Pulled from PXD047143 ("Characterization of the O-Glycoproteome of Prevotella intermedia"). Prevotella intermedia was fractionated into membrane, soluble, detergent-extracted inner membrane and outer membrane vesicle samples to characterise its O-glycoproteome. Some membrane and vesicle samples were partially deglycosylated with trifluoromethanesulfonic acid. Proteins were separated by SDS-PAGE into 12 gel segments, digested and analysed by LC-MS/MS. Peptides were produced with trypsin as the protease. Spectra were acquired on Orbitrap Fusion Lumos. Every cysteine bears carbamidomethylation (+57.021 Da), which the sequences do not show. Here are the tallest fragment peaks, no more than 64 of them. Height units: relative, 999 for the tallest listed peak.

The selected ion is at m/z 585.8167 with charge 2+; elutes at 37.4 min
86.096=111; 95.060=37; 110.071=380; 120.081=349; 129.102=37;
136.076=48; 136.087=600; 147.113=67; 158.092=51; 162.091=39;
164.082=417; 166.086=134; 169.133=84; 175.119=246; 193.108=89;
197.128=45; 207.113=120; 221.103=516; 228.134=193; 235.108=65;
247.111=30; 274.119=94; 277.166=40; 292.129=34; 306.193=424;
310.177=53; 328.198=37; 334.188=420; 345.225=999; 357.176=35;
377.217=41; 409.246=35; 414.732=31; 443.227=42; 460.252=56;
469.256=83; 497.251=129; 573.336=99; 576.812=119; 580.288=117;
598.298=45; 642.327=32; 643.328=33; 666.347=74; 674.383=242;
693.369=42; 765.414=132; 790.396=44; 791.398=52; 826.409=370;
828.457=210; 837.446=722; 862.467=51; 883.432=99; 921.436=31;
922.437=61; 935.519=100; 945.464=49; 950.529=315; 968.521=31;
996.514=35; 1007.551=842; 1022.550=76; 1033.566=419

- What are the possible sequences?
  (+26.02)-HGIYTLDGIR
Match probability: 85%

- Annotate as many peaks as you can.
  175.119 -> y1 +R | 345.225 -> y3 +GI | 460.252 -> y4 +D | 573.336 -> y5 +L | 674.383 -> y6 +T | 837.446 -> y7 +Y | 950.529 -> y8 +I | 1007.551 -> y9 +G | 164.082 -> b1 +(+26.02)-H | 221.103 -> b2 +G | 334.188 -> b3 +I | 497.251 -> b4 +Y | 598.298 -> b5 +T | 826.409 -> b7 +LD | 883.432 -> b8 +G | 996.514 -> b9 +I | 158.092 -> y1-NH3 | 328.198 -> y3-NH3 | 443.227 -> y4-NH3 | 580.288 -> b5-H2O | 693.369 -> b6-H2O | 136.087 -> a1 | 193.108 -> a2 | 306.193 -> a3 | 469.256 -> a4 | 968.521 -> a9 | 576.812 -> precursor-H2O++ | 86.096 -> imm(L/I) | 110.071 -> imm(H) | 136.076 -> imm(Y)

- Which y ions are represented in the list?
  y1, y3, y4, y5, y6, y7, y8 and y9.

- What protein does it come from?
  50S ribosomal protein L7/L12 (CTI16_03545, A0AAJ3RKJ5), residues 249 to 258 (other genes whose proteins hold it: 1).

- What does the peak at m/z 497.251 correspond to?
  What appears at m/z 497.251 is b4, namely the first 4 residues (HGIY), charge 1+.

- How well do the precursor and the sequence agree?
  Referenced to the computed m/z of 585.8169, the error is -0.4 ppm.